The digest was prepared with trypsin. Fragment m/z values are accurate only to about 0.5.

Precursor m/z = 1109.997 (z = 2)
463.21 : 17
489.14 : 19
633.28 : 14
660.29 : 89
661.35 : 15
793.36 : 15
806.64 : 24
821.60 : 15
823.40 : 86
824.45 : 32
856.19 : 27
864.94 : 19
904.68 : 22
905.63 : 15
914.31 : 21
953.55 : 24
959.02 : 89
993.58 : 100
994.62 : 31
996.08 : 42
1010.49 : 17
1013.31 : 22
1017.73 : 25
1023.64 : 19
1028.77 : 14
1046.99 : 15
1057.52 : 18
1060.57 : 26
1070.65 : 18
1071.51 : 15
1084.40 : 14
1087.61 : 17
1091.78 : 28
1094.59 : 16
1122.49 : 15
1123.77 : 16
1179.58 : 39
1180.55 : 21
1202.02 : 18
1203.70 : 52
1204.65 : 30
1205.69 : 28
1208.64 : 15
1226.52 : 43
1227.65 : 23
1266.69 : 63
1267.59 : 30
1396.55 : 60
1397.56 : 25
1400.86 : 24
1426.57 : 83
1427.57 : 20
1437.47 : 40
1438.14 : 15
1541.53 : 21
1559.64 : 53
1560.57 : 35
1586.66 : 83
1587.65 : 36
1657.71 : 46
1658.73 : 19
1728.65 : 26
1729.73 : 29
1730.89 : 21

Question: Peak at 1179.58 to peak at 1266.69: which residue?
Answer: The observed gap, 87.11, agrees with the residue mass of serine (S), 87.03.

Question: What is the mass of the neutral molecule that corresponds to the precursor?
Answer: 2217.979 Da, which is the difference m/z − 1.00728 multiplied by 2.

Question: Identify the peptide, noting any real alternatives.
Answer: {"VEYVAAC[Carbamidomethyl]C[Carbamidomethyl]SGEGLYGNSVQR": 0.99}

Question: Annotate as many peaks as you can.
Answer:
  993.58 y9
  660.29 y6
  823.40 y7
  1426.57 y13
  1586.66 y14
  1266.69 y12
  1396.55 b13
  1559.64 b14
  1657.71 y15
  1226.52 b11
  996.08 y18^2+
  1179.58 y11
  1587.65 y14 iso1
  1560.57 b14 iso1
  824.45 y7 iso1
  994.62 y9 iso1
  1267.59 y12 iso1
  1729.73 y16 iso1
  1728.65 y16
  1060.57 y19^2+
  1397.56 b13 iso1
  1227.65 b11 iso1
  1180.55 y11 iso1
  914.31 y17^2+
  1427.57 y13 iso1
  489.14 y4
  1658.73 y15 iso1
  864.94 y16^2+
  463.21 a4
  793.36 b7
  661.35 y6 iso1
  1122.49 y10
  633.28 b6

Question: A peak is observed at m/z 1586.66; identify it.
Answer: m/z 1586.66 is identified as y14, representing the last 14 residues (CCSGEGLYGNSVQR), charge 1+.

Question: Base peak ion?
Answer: The signal at m/z 993.58 is annotated y9: the last 9 residues (GLYGNSVQR), charge 1+.

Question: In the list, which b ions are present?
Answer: b6, b7, b11, b13 and b14.

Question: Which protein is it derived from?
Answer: Uncharacterized protein (CHLRE_01g031450v5, A0A2K3E6S0), residues 168 to 187.